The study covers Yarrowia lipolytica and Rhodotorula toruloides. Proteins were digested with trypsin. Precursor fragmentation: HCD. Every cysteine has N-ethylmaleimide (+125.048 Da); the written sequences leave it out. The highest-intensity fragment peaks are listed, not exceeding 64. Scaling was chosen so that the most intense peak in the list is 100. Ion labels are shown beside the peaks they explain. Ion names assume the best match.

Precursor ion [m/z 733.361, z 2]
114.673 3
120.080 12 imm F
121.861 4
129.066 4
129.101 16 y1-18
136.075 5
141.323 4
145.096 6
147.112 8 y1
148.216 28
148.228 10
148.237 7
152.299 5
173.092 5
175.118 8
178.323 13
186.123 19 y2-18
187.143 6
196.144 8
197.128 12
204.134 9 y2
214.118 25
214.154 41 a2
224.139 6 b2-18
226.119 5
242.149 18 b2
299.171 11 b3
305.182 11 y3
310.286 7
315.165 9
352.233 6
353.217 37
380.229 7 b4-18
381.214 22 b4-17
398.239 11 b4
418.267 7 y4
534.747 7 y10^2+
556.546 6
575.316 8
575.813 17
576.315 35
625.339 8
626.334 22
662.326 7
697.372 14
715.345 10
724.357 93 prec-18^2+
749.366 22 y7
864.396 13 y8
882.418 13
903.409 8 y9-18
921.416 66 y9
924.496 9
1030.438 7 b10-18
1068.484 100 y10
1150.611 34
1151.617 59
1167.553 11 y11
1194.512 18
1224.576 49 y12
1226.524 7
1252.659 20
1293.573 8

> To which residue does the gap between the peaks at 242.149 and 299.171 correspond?
Subtraction gives 57.022, which matches the residue mass of glycine (G) (57.021).

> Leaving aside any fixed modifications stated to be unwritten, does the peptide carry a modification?
Nope.

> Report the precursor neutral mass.
In daltons, 1464.707, from (m/z − 1.00728) × 2.

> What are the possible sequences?
1) QIGVFGDSEDLTGK 0.99

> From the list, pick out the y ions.
y1, y2, y3, y4, y7, y8, y9, y10, y11 and y12.

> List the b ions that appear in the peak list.
b2, b3 and b4.

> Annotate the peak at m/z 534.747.
It is y10^2+ at m/z 534.747: the last 10 residues (FGDSEDLTGK), charge 2+.